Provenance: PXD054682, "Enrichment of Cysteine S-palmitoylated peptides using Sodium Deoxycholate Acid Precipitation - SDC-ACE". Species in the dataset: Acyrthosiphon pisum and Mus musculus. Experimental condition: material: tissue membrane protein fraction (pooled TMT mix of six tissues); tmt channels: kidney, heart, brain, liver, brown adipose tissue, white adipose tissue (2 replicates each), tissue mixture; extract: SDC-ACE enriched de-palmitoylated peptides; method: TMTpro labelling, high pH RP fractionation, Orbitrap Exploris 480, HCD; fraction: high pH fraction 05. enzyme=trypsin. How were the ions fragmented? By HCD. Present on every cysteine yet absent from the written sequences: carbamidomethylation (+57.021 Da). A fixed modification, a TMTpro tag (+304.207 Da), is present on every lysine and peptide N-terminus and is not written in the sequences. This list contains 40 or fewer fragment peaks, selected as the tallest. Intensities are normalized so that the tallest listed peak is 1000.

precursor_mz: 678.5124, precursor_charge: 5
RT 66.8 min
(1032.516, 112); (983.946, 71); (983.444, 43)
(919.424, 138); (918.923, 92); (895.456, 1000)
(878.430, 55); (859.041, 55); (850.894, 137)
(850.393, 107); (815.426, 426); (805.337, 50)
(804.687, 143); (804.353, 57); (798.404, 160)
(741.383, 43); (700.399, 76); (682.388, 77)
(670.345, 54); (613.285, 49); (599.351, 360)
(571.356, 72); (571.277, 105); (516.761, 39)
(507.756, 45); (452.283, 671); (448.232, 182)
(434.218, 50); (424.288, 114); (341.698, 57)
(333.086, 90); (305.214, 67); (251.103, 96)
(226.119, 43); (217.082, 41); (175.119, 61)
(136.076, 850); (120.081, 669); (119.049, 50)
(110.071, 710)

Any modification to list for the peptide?
None.

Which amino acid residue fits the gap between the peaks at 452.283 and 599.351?
The match is phenylalanine (F): gap 147.068, residue mass 147.068.

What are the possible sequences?
FFTDYGCDIEHGSVCTYHPGAVHCVR [almost certain, 99%]

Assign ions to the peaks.
y1 (175.119); y3 (434.218); y4 (571.277); y5 (670.345); y6 (741.383); y7 (798.404); y8 (895.456); y8++ (448.232); y9 (1032.516); y9++ (516.761); y15++ (850.393); y16++ (918.923); y17++ (983.444); y21+++ (804.353); b1 (452.283); b2 (599.351); b3 (700.399); b4 (815.426); y8-NH3 (878.430); b3-H2O (682.388); a1 (424.288); a2 (571.356); int(TD) (217.082); int(PGA) (226.119); int(GCD) (333.086); immonium H (110.071); immonium F (120.081); immonium Y (136.076); tag ion (305.214); y21+++ iso1 (804.687); y15++ iso1 (850.894); y16++ iso1 (919.424); y17++ iso1 (983.946)

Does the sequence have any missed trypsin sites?
Count: 0.

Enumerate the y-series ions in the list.
y1, y3, y4, y5, y6, y7, y8, y9, y15, y16, y17 and y21.

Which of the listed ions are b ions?
b1, b2, b3 and b4.

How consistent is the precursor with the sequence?
Against the calculated m/z of 678.5110, the error is +2.1 ppm.